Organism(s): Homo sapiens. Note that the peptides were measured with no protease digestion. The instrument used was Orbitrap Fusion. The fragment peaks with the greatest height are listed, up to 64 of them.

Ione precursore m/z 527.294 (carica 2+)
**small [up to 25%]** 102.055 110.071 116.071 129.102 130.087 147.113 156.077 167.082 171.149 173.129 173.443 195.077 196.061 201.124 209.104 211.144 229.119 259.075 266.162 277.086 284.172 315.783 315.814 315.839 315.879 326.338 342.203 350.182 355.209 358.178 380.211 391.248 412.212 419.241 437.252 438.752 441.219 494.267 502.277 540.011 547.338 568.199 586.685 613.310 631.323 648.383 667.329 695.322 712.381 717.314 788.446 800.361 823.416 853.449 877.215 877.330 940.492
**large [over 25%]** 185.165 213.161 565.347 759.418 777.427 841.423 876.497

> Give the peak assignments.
{"y1": 147.113, "y2": 284.172, "y3": 355.209, "y5": 565.347, "y6": 712.381, "y7": 841.423, "y8": 940.492, "b2": 213.161, "b3": 342.203, "y1-H2O": 129.102, "y1-NH3": 130.087, "y2-H2O": 266.162, "y6-CH4SO": 648.383, "y7-CH4SO": 777.427, "y7-H2O": 823.416, "y7-H2O^2": 412.212, "y8-CH4SO": 876.497, "a2": 185.165, "VE-CO internal": 201.124, "AH internal": 209.104, "PL internal": 211.144, "VE internal": 229.119, "EM[Oxidation]-H2O internal": 259.075, "EM[Oxidation] internal": 277.086, "M[Oxidation]PL internal": 358.178, "PLAH internal": 419.241, "imm E": 102.055, "imm H": 110.071}

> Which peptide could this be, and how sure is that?
  IVEM[Oxidation]PLAHK - 99%